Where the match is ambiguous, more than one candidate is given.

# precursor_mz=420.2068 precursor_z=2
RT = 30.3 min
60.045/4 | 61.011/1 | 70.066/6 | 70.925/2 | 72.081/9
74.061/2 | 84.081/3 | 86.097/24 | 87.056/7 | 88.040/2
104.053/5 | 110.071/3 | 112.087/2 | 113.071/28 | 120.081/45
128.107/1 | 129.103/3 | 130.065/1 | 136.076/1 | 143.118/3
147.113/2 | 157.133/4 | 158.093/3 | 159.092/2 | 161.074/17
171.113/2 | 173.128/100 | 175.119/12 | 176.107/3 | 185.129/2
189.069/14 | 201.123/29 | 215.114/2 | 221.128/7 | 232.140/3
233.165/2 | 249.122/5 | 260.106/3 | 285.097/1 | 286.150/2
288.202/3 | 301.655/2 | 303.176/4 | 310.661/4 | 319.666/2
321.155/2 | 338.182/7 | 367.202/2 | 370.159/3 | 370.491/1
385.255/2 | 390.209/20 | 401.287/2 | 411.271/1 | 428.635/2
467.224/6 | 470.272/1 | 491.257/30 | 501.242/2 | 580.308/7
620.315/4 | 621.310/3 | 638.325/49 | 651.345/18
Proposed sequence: GMALEYR
Confidence: 0.99
Alternative assignments: -
Elemental formula: C36H58N10O11S
Precursor error: -2.0 ppm
Backbone bonds with an ion: 5 of 6
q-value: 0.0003
Protein match: DUF1223 domain-containing protein (Pden_4300, A1BA20)
Location: 293-299
Organism: Paracoccus denitrificans
Order not fixed by the main ion series: G1-M2
Peak assignments: imm(L/I) 86.097, imm(M) 104.053, imm(R-NH3) 112.087, imm(Y) 136.076, y1-NH3 158.093, a2 161.074, y1 175.119, b2 189.069, b3 260.106, y2-NH3 321.155, y2 338.182, y3 467.224, y4 580.308, y5 651.345
Apparently also in the isolation window: SLFTSAGR (2+, m/z 419.72): b2 201.123, y2 232.140, y3 303.176, y4 390.209, y5 491.257, y6 638.325

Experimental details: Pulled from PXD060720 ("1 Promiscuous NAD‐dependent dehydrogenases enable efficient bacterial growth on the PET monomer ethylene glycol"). Sample: Paracoccus denitrificans SD1. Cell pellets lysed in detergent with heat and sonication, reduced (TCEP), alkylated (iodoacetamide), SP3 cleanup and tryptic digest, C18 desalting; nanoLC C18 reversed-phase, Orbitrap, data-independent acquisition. The proteins had been digested by trypsin. Fragmentation was carried out by HCD, with Orbitrap Exploris 480 as the instrument.